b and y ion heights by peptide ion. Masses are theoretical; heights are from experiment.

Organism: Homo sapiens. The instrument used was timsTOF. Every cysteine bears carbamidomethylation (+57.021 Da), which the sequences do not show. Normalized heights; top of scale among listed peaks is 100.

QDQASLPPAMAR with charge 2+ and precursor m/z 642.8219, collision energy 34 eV
(246.156, 85) "y2"
(372.151, 48) "b3"
(545.286, 58) "y5"
(642.339, 100) "y6"
(643.305, 18) "b6"
(755.423, 51) "y7"
(913.492, 41) "y9"

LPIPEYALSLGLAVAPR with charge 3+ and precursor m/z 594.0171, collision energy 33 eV
(324.228, 20) "b3"
(343.209, 55) "y3"
(442.272, 63) "y9^2+"
(442.277, 66) "y4"
(513.314, 87) "y5"
(626.398, 34) "y6"
(683.420, 100) "y7"
(713.387, 42) "b6"
(784.424, 18) "b7"
(785.454, 39) "y15^2+"
(796.504, 20) "y8"
(883.536, 32) "y9"
(897.508, 34) "b8"
(984.540, 30) "b9"
(1154.646, 22) "b11"

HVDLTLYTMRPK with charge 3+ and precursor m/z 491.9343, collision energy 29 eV
(340.192, 78) "b6^2+"
(352.162, 64) "b3"
(398.213, 100) "y6^2+"
(400.267, 56) "y3"
(465.246, 72) "b4"
(505.279, 59) "y8^2+"
(531.307, 75) "y4"
(566.293, 38) "b5"
(619.334, 64) "y10^2+"
(632.355, 43) "y5"
(679.377, 18) "b6"
(795.418, 79) "y6"
(842.441, 39) "b7"

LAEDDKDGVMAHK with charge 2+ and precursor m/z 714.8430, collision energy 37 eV
(486.249, 100) "y4"
(544.225, 22) "b5"
(642.339, 38) "y6"
(757.366, 48) "y7"
(885.461, 68) "y8"
(1074.477, 47) "b10"
(1115.515, 42) "y10"
(1145.514, 17) "b11"
(1244.558, 34) "y11"

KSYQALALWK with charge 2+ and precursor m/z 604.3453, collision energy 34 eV
(333.192, 93) "y2"
(446.276, 85) "y3"
(507.256, 36) "b4"
(517.313, 100) "y4"
(630.397, 51) "y5"
(691.377, 53) "b6"
(701.434, 78) "y6"
(762.414, 96) "b7"
(829.493, 63) "y7"
(875.499, 16) "b8"
(992.556, 56) "y8"
(1061.578, 41) "b9"
(1079.588, 36) "y9"

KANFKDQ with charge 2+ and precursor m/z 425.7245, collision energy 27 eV
(390.198, 67) "y3"
(461.251, 60) "b4"
(537.267, 64) "y4"
(589.346, 100) "b5"
(651.310, 87) "y5"
(722.347, 91) "y6"